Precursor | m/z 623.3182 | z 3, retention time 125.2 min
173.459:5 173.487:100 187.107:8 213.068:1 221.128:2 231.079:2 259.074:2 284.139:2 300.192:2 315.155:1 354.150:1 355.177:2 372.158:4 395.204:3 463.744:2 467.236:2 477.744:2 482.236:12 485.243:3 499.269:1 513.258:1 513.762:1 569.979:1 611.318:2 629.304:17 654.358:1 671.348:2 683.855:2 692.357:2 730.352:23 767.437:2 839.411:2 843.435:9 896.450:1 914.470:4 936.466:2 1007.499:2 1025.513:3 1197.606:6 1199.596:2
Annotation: y3 +YGR = 395.204, y4 +S = 482.236, y5 +F = 629.304, y5++ = 315.155, y6 +T = 730.352, y7 +L = 843.435, y8 +A = 914.470, y10 +PW = 1197.606, y11++ +K[Carboxymethyl] = 692.357, b2 +C[Carboxymethyl]P = 259.074, b3 +L = 372.158, b4 +L = 485.243, b5 +K[Carboxymethyl] = 671.348, b7++ +PW = 477.744, b8 +A = 1025.513, b8++ = 513.258, b3-H2O = 354.150, b4-H2O = 467.236, b7-H2O = 936.466, b8-H2O = 1007.499, b10-H2O++ = 611.318, a2 = 231.079, internal-PW = 284.139, internal-LK[Carboxymethyl] = 300.192, internal-PWA = 355.177, b8++ 13C = 513.762
Candidate peptides: {"C[Carboxymethyl]PLLK[Carboxymethyl]PWALTFSYGR": 0.75, "other": 0.25}
Measured neutral mass: 1866.933 Da

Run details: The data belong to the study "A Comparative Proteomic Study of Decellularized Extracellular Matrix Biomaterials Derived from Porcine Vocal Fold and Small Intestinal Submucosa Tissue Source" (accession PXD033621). Sample: Sus scrofa. Sample conditions: material: vocal fold; treatment: native (not decellularized). Proteins were proteolysed with trypsin. Spectra were acquired on Orbitrap Fusion.